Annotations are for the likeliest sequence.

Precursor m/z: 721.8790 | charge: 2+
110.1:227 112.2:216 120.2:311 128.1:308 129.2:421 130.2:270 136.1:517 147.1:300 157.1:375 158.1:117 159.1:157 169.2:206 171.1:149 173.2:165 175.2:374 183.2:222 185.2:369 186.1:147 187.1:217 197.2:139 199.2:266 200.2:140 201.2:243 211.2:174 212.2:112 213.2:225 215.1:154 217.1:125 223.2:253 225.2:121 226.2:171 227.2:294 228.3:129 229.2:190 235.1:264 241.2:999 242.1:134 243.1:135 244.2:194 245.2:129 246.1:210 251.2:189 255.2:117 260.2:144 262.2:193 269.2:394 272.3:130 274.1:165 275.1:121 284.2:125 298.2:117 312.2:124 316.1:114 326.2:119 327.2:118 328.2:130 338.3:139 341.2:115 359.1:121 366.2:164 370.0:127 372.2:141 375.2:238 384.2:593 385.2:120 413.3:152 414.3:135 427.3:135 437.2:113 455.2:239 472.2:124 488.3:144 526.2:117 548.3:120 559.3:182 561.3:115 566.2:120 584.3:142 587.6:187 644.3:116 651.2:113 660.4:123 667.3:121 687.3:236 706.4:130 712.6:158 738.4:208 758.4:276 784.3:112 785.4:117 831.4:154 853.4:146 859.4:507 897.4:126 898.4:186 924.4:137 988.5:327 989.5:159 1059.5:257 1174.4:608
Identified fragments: 128.1 [a1] | 157.1 [y1-18] | 175.2 [y1] | 241.2 [a2] | 251.2 [b2-18] | 262.2 [y2] | 269.2 [b2] | 366.2 [b3-18] | 375.2 [y3] | 384.2 [b3] | 385.2 [b3 M+1] | 437.2 [b4-18] | 455.2 [b4] | 488.3 [y4] | 559.3 [y5] | 566.2 [b5-18] | 584.3 [b5] | 667.3 [b6-18] | 687.3 [y6] | 758.4 [y7] | 859.4 [y8] | 988.5 [y9] | 989.5 [y9 M+1] | 1059.5 [y10] | 1174.4 [y11]
Possible sequences:
* [Delta:H(2)C(2)]-ELDAETAQAIISR	80%
* something unlisted	20%

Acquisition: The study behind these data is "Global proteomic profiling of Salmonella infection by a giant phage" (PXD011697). The specimen is from Salmonella phage SPN3US. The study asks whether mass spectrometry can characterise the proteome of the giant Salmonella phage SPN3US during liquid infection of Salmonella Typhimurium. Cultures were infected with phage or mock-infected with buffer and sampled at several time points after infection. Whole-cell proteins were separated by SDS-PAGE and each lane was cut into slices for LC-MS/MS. Recorded for this sample: material: cells; medium: M9CA medium with glucose. The proteins were cleaved with trypsin. For these measurements the instrument was Orbitrap Fusion Lumos. Fragment masses are of low resolution, good to about 0.5 m/z.